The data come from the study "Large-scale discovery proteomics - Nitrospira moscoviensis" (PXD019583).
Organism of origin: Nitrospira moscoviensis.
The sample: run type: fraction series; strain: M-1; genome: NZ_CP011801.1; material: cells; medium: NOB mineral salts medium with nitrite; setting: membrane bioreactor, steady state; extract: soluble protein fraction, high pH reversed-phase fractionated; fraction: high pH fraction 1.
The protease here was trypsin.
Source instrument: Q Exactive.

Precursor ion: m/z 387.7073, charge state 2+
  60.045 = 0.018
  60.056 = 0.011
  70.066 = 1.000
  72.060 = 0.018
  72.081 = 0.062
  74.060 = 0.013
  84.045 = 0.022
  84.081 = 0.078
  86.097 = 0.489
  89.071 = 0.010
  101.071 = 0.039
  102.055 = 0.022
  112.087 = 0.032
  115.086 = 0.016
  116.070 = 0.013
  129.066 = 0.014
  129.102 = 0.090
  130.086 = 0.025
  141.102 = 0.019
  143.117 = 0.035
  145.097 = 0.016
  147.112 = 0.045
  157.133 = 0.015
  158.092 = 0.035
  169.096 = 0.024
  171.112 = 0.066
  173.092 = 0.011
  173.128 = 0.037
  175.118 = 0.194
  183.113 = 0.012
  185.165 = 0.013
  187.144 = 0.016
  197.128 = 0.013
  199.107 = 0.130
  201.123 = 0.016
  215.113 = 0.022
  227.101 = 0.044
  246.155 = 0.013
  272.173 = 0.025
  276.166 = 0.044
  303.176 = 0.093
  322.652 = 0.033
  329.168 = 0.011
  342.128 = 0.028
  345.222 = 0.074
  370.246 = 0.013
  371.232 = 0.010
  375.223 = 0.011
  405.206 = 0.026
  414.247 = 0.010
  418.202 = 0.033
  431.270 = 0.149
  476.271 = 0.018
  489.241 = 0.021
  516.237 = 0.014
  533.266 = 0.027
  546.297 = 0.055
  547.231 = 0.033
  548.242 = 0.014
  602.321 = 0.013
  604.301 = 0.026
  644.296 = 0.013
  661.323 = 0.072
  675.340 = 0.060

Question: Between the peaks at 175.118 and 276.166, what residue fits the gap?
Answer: It works out to 101.048, which fits threonine (T) (residue mass 101.048).

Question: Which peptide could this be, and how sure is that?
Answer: LGAQETR
Assignment confidence: 99%

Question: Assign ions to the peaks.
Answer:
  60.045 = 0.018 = n/a
  60.056 = 0.011 = n/a
  70.066 = 1.000 = n/a
  72.060 = 0.018 = n/a
  72.081 = 0.062 = n/a
  74.060 = 0.013 = immonium T
  84.045 = 0.022 = immonium E-H2O
  84.081 = 0.078 = n/a
  86.097 = 0.489 = immonium L/I
  89.071 = 0.010 = n/a
  101.071 = 0.039 = immonium Q
  102.055 = 0.022 = immonium E
  112.087 = 0.032 = immonium R-NH3
  115.086 = 0.016 = n/a
  116.070 = 0.013 = n/a
  129.066 = 0.014 = n/a
  129.102 = 0.090 = n/a
  130.086 = 0.025 = n/a
  141.102 = 0.019 = n/a
  143.117 = 0.035 = a2
  145.097 = 0.016 = n/a
  147.112 = 0.045 = n/a
  157.133 = 0.015 = n/a
  158.092 = 0.035 = y1-NH3
  169.096 = 0.024 = n/a
  171.112 = 0.066 = b2
  173.092 = 0.011 = n/a
  173.128 = 0.037 = n/a
  175.118 = 0.194 = y1
  183.113 = 0.012 = n/a
  185.165 = 0.013 = n/a
  187.144 = 0.016 = n/a
  197.128 = 0.013 = n/a
  199.107 = 0.130 = n/a
  201.123 = 0.016 = n/a
  215.113 = 0.022 = n/a
  227.101 = 0.044 = n/a
  246.155 = 0.013 = n/a
  272.173 = 0.025 = n/a
  276.166 = 0.044 = y2
  303.176 = 0.093 = n/a
  322.652 = 0.033 = y6-NH3^2+
  329.168 = 0.011 = n/a
  342.128 = 0.028 = n/a
  345.222 = 0.074 = n/a
  370.246 = 0.013 = n/a
  371.232 = 0.010 = n/a
  375.223 = 0.011 = n/a
  405.206 = 0.026 = y3
  414.247 = 0.010 = n/a
  418.202 = 0.033 = n/a
  431.270 = 0.149 = n/a
  476.271 = 0.018 = n/a
  489.241 = 0.021 = n/a
  516.237 = 0.014 = y4-NH3
  533.266 = 0.027 = y4
  546.297 = 0.055 = n/a
  547.231 = 0.033 = n/a
  548.242 = 0.014 = n/a
  602.321 = 0.013 = n/a
  604.301 = 0.026 = y5
  644.296 = 0.013 = y6-NH3
  661.323 = 0.072 = y6
  675.340 = 0.060 = n/a

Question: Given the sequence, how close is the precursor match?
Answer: Compared with the calculated m/z (387.7089), the error amounts to -4.0 ppm.